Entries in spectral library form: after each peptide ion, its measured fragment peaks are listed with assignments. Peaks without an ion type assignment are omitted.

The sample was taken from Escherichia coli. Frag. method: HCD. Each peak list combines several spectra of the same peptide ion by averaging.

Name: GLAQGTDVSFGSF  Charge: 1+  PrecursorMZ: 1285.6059
-----
  pic 101.071 / 416 <imm Q>
  pic 120.081 / 299 <imm F>
  pic 143.118 / 359 <a2>
  pic 166.086 / 198 <y1>
  pic 171.113 / 716 <b2>
  pic 235.107 / 356 <y2-18>
  pic 242.149 / 566 <b3>
  pic 253.118 / 157 <y2>
  pic 256.093 / 116 <int GTD-18>
  pic 257.124 / 149 <int AQG>
  pic 269.124 / 224 <int QGT-18>
  pic 274.104 / 278 <int GTD>
  pic 287.134 / 160 <int QGT>
  pic 310.140 / 254 <y3>
  pic 313.187 / 106 <int LAQ>
  pic 358.170 / 126 <int AQGT>
  pic 370.210 / 353 <b4>
  pic 373.171 / 377 <int GTDV>
  pic 379.161 / 180 <int SFGS>
  pic 402.161 / 999 <int QGTD>
  pic 457.208 / 268 <y4>
  pic 510.264 / 138 <b6-18>
  pic 528.279 / 131 <b6>
  pic 544.241 / 275 <y5>
  pic 625.294 / 481 <b7-18>
  pic 626.284 / 125 <b7-17>
  pic 643.306 / 659 <b7>
  pic 714.374 / 229 <a8>
  pic 724.361 / 675 <b8-18>
  pic 742.371 / 478 <b8>
  pic 811.391 / 230 <b9-18>
  pic 829.397 / 139 <b9>
  pic 958.455 / 120 <b10-18>
-----
How sure: 0.99

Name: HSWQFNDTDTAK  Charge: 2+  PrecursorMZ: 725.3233
-----
  pic 101.072 / 30 <imm Q>
  pic 110.072 / 999 <imm H>
  pic 120.081 / 41 <imm F>
  pic 129.103 / 212 <y1-18>
  pic 130.087 / 143 <y1-17>
  pic 145.097 / 17 <int TA-28>
  pic 147.113 / 246 <y1>
  pic 159.092 / 38 <imm W>
  pic 173.092 / 19 <int TA>
  pic 197.104 / 129 <a2>
  pic 200.140 / 37 <y2-18>
  pic 202.083 / 18 <int ND-28>
  pic 207.088 / 56 <b2-18>
  pic 218.150 / 159 <y2>
  pic 225.099 / 668 <b2>
  pic 230.078 / 22 <int ND>
  pic 246.124 / 44 <int SW-28>
  pic 274.119 / 45 <int SW>
  pic 300.120 / 23 <int TDT-18>
  pic 301.188 / 15 <y3-18>
  pic 315.146 / 41 <int WQ>
  pic 318.130 / 15 <int TDT>
  pic 319.198 / 194 <y3>
  pic 377.147 / 19 <int FND>
  pic 393.168 / 49 <b3-18>
  pic 402.178 / 31 <int SWQ>
  pic 411.178 / 87 <b3>
  pic 416.215 / 15 <y4-18>
  pic 434.225 / 68 <y4>
  pic 446.153 / 17 <int NDTD>
  pic 458.192 / 15 <b7^2+>
  pic 505.204 / 14 <int QFND>
  pic 511.240 / 26 <a4>
  pic 517.263 / 21 <y5-18>
  pic 521.226 / 37 <b4-18>
  pic 535.273 / 174 <y5>
  pic 539.237 / 107 <b4>
  pic 650.300 / 64 <y6>
  pic 658.312 / 22 <a5>
  pic 668.296 / 17 <b5-18>
  pic 686.305 / 64 <b5>
  pic 716.319 / 207 <p-18^2+>
  pic 747.314 / 17 <y7-17>
  pic 764.343 / 106 <y7>
  pic 800.348 / 42 <b6>
  pic 897.366 / 39 <b7-18>
  pic 911.412 / 214 <y8>
  pic 915.376 / 81 <b7>
  pic 998.414 / 18 <b8-18>
  pic 1016.418 / 18 <b8>
  pic 1021.460 / 39 <y9-18>
  pic 1022.445 / 110 <y9-17>
  pic 1039.472 / 98 <y9>
  pic 1113.439 / 47 <b9-18>
  pic 1131.450 / 94 <b9>
  pic 1207.541 / 21 <y10-18>
  pic 1208.533 / 27 <y10-17>
  pic 1214.487 / 43 <b10-18>
  pic 1225.551 / 274 <y10>
  pic 1232.501 / 27 <b10>
  pic 1285.529 / 26 <b11-18>
  pic 1294.573 / 35 <y11-18>
  pic 1303.539 / 28 <b11>
  pic 1312.583 / 235 <y11>
-----
How sure: 0.99

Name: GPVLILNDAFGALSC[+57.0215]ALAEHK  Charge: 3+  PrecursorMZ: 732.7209
-----
  pic 102.055 / 187 <imm E>
  pic 110.072 / 258 <imm H>
  pic 120.081 / 773 <imm F>
  pic 127.087 / 403 <a2>
  pic 129.102 / 151 <y1-18>
  pic 130.086 / 100 <y1-17>
  pic 147.113 / 167 <y1>
  pic 155.082 / 999 <b2>
  pic 226.155 / 266 <a3>
  pic 254.150 / 551 <b3>
  pic 266.162 / 170 <y2-18>
  pic 284.173 / 355 <y2>
  pic 301.116 / 183 <int NDA>
  pic 310.213 / 95 <int PVL>
  pic 339.239 / 217 <a4>
  pic 343.162 / 261 <int LND>
  pic 367.236 / 249 <b4>
  pic 413.215 / 138 <y3>
  pic 414.200 / 116 <int LNDA>
  pic 452.325 / 127 <a5>
  pic 480.320 / 125 <b5>
  pic 484.253 / 271 <y4>
  pic 597.340 / 124 <y5>
  pic 668.373 / 131 <y6>
  pic 828.400 / 154 <y7>
  pic 915.438 / 318 <y8>
  pic 1028.526 / 191 <y9>
  pic 1156.578 / 281 <y11>
  pic 1303.658 / 130 <y12>
-----
How sure: 0.99

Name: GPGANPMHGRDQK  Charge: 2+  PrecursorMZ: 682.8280
-----
  pic 101.071 / 196 <imm Q>
  pic 110.072 / 999 <imm H>
  pic 127.087 / 273 <a2>
  pic 129.102 / 702 <y1-18>
  pic 130.086 / 92 <y1-17>
  pic 147.113 / 132 <y1>
  pic 155.081 / 568 <b2>
  pic 212.103 / 363 <b3>
  pic 226.119 / 285 <int PGA>
  pic 255.145 / 268 <a4>
  pic 257.160 / 128 <y2-18>
  pic 258.145 / 133 <y2-17>
  pic 275.171 / 115 <y2>
  pic 283.141 / 131 <b4>
  pic 380.155 / 138 <b5-17>
  pic 603.320 / 345 <y5>
  pic 740.379 / 301 <y6>
  pic 968.473 / 943 <y8>
  pic 1082.507 / 157 <y9>
  pic 1210.572 / 114 <y11>
-----
How sure: 0.99

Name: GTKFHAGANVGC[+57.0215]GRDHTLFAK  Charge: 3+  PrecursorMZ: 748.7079
-----
  pic 110.071 / 868 <imm H>
  pic 120.081 / 182 <imm F>
  pic 129.102 / 999 <y1-18>
  pic 130.086 / 223 <y1-17>
  pic 141.066 / 23 <b2-18>
  pic 147.113 / 235 <y1>
  pic 183.113 / 23 <y3^2+>
  pic 200.103 / 21 <int AGA>
  pic 200.139 / 67 <y2-18>
  pic 201.123 / 42 <y2-17>
  pic 218.150 / 185 <y2>
  pic 266.125 / 59 <int HAG>
  pic 269.160 / 55 <b3-18>
  pic 337.163 / 23 <int HAGA>
  pic 356.171 / 48 <int FHA>
  pic 365.217 / 114 <y3>
  pic 406.246 / 38 <a4>
  pic 434.239 / 155 <b4>
  pic 442.724 / 19 <b9^2+>
  pic 478.301 / 39 <y4>
  pic 543.303 / 81 <a5>
  pic 571.296 / 31 <b5>
  pic 764.854 / 54 <b15^2+>
  pic 837.408 / 29 <y16^2+>
  pic 1261.601 / 47 <y11>
-----
How sure: 0.99

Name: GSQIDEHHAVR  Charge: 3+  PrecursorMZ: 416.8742
-----
  pic 88.040 / 166 <imm D>
  pic 101.071 / 340 <imm Q>
  pic 102.055 / 250 <imm E>
  pic 110.072 / 999 <imm H>
  pic 112.087 / 113 <imm R-17>
  pic 117.066 / 200 <a2>
  pic 127.050 / 106 <b2-18>
  pic 145.061 / 175 <b2>
  pic 157.108 / 41 <y1-18>
  pic 158.092 / 88 <y1-17>
  pic 175.119 / 758 <y1>
  pic 241.646 / 202 <y4^2+>
  pic 255.109 / 61 <b3-18>
  pic 274.187 / 88 <y2>
  pic 310.175 / 306 <y5^2+>
  pic 345.225 / 352 <y3>
  pic 357.178 / 46 <int QID>
  pic 365.691 / 156 <y6-18^2+>
  pic 374.696 / 117 <y6^2+>
  pic 382.136 / 59 <int DEH>
  pic 432.210 / 359 <y7^2+>
  pic 479.746 / 38 <y8-18^2+>
  pic 482.284 / 568 <y4>
  pic 488.752 / 274 <y8^2+>
  pic 543.775 / 100 <y9-18^2+>
  pic 544.269 / 252 <y9-17^2+>
  pic 619.342 / 128 <y5>
  pic 748.385 / 61 <y6>
  pic 863.411 / 142 <y7>
-----
How sure: 0.99